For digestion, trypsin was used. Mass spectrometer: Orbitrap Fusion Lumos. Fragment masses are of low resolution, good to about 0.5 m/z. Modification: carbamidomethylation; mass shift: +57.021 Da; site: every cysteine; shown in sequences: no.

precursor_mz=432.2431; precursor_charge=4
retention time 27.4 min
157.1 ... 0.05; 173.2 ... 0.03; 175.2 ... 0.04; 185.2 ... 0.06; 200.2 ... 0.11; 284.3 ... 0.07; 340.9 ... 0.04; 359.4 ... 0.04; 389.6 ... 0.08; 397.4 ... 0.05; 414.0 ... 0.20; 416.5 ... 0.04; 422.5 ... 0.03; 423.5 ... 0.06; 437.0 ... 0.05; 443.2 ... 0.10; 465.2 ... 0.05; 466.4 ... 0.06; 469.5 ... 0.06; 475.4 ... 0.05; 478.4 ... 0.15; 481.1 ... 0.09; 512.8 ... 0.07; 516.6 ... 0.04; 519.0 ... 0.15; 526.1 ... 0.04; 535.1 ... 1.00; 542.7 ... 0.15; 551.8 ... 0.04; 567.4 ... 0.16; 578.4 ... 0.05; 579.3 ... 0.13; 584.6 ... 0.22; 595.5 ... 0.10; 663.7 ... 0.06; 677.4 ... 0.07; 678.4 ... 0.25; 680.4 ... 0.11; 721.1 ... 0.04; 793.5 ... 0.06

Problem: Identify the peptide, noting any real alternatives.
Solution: TALNHSATHLLHAALR [0.99]

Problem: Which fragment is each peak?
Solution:
b7-NH3	678.4
y5	567.4
y6	680.4
y11^2	595.5
y12^3	443.2
y13^3	481.1
b7-H2O	677.4
y5^2	284.3
y7	793.5
y1-H2O	157.1
y9^2	516.6
y6^2	340.9
y1	175.2
y10^2	551.8
y13^2	721.1
y3	359.4
b2	173.2

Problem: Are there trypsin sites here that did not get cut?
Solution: No missed sites.

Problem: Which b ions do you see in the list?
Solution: b2.

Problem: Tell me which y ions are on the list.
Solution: y1, y3, y5, y6, y7, y9, y10, y11, y12 and y13.